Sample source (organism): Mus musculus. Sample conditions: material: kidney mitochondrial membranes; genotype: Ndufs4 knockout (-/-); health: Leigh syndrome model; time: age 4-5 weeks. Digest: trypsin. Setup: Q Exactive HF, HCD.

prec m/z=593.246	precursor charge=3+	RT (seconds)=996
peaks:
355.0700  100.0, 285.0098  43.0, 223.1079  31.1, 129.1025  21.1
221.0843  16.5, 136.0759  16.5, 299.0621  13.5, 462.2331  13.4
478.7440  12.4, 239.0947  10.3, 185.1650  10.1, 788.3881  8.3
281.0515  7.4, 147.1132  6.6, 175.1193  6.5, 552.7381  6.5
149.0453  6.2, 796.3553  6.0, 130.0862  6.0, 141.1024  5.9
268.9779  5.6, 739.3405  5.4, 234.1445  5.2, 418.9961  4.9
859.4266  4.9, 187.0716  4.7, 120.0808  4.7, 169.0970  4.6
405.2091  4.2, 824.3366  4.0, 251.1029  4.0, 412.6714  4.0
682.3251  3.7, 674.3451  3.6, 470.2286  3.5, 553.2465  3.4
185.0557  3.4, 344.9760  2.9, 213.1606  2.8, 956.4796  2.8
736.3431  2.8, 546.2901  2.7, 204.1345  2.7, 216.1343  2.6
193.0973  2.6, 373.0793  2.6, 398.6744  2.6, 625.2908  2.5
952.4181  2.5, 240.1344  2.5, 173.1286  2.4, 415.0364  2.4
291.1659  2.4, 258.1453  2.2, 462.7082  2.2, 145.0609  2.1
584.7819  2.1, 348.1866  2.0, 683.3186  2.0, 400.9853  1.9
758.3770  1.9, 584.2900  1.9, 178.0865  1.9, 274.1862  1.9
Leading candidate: SYGGGEEASGSGGGYGGGSGK (secure)
Calculated monoisotopic mass: 1776.7187 Da; Explained intensity: 26%; From protein: Keratin, type I cytoskeletal 9 (KRT9, P35527); Cleavage: one end was not made by the enzyme
Peak identities:
m/z 147.1132: y_1
m/z 204.1345: y_2
m/z 291.1659: y_3
m/z 348.1866: y_4
m/z 405.2091: y_5
m/z 462.2331: y_6
m/z 625.2908: y_7
m/z 682.3251: y_8
m/z 739.3405: y_9
m/z 796.3553: y_10
m/z 251.1029: b_2
m/z 129.1025: y_1-H2O
m/z 130.0862: y_1-NH3
m/z 223.1079: a_2
m/z 136.0759: imm(Y)